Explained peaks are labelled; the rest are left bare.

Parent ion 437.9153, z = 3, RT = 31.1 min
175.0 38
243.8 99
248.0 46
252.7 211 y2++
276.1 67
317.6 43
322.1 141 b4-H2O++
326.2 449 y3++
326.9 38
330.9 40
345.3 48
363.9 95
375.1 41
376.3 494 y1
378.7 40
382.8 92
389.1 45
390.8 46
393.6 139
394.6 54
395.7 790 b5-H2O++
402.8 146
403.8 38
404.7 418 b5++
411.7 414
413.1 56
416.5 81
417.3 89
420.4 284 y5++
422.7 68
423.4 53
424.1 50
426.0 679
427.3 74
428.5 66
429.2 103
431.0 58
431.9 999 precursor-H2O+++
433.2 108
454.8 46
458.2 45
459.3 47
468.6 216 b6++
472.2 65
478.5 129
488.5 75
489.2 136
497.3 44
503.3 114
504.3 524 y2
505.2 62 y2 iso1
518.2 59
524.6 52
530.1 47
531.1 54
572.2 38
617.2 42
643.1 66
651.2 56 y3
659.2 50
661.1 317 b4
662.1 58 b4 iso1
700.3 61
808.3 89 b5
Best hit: (tmt)-DQSTFQK(tmt)
Probability correct: 90%
Lower-ranked matches: nothing close
PTMs: a TMT 6/10/11-plex tag on the N-terminus and a TMT 6/10/11-plex tag on K7 | Molecular formula: C52[13C]8H96N12[15N]2O18 | Monoisotopic mass: 1310.7236 Da | Mass error: +0.4 ppm | Matched intensity: 55% | Cleavages seen: 4 of 6 | Organism: Mus musculus | Stretches of unproven order: D1-Q2, S3-T4

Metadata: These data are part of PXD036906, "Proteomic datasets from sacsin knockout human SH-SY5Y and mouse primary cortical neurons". Material from Mus musculus was analysed. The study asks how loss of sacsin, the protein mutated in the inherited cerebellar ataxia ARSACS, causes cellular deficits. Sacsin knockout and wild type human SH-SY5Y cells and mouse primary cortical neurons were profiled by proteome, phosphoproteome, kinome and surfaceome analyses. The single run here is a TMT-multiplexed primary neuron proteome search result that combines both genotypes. Digest: trypsin. Fragmentation mode: CID. The fragment scans are low resolution (about ±0.5 m/z).